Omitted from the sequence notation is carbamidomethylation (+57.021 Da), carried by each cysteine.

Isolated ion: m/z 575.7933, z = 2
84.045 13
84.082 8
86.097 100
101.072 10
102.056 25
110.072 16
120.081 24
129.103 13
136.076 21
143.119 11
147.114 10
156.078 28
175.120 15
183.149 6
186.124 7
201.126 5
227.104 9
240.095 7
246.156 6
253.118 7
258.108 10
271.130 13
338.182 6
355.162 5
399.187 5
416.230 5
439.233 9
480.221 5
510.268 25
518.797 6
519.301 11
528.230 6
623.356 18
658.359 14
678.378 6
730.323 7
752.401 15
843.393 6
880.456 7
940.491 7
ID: [Formyl]-LEQEIATYR
Assignment confidence: 0.85
Mods: formylation on the N-terminus | Chemical formula: C50H79N13O18 | Calculated mass: 1149.5666 Da | Mass error: +4.7 ppm | Share of listed intensity explained: 58% | Bonds covered: 7 of 8 | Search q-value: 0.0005 | Measured neutral mass: 1149.572 Da | Residues the ladder does not order: L1-E2
Annotation: 84.045 -> immonium E-H2O | 86.097 -> immonium L/I | 101.072 -> immonium Q | 102.056 -> immonium E | 136.076 -> immonium Y | 175.120 -> y1 | 253.118 -> b2-H2O | 258.108 -> internal-EQ | 271.130 -> b2 | 338.182 -> y2 | 399.187 -> b3 | 439.233 -> y3 | 510.268 -> y4 | 528.230 -> b4 | 623.356 -> y5 | 752.401 -> y6 | 880.456 -> y7

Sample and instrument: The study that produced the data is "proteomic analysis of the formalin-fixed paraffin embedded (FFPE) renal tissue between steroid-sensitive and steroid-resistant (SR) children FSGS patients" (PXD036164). Source organism: Homo sapiens. Sample conditions: material: kidney biopsy, formalin-fixed paraffin-embedded; clinical group: focal segmental glomerulosclerosis (children). Digested with trypsin. Fragmentation by HCD; spectra measured on Q Exactive HF.